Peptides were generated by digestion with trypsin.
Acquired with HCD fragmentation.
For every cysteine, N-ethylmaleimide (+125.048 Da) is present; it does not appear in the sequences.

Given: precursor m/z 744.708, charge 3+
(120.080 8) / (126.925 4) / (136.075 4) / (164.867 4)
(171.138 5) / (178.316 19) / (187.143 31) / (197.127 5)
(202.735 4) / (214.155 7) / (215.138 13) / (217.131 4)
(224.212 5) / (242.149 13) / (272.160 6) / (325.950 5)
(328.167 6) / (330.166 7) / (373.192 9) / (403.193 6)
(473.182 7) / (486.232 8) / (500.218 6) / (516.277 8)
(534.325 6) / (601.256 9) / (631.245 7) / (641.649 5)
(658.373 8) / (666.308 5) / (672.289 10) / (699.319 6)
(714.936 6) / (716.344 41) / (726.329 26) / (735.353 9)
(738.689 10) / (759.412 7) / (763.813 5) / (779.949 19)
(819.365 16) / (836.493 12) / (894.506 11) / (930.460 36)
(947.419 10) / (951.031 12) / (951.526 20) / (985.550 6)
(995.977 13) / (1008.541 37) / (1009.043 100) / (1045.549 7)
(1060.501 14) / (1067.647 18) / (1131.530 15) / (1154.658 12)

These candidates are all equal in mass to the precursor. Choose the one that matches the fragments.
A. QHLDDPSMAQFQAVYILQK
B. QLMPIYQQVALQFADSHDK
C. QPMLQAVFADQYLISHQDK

B, that is, QLMPIYQQVALQFADSHDK. Match counts for b and y ions: 0 for A, 11 for B and 0 for C.

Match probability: 99%
What each peak is:
486.232,y4
601.256,y5 +D
672.289,y6 +A
819.365,y7 +F
947.419,y8 +Q
1060.501,y9 +L
1131.530,y10 +A
930.460,y16²⁺
995.977,y17²⁺ +M
242.149,b2 +QL
373.192,b3 +M
735.353,y13-NH3²⁺
214.155,a2
120.080,imm F
136.075,imm Y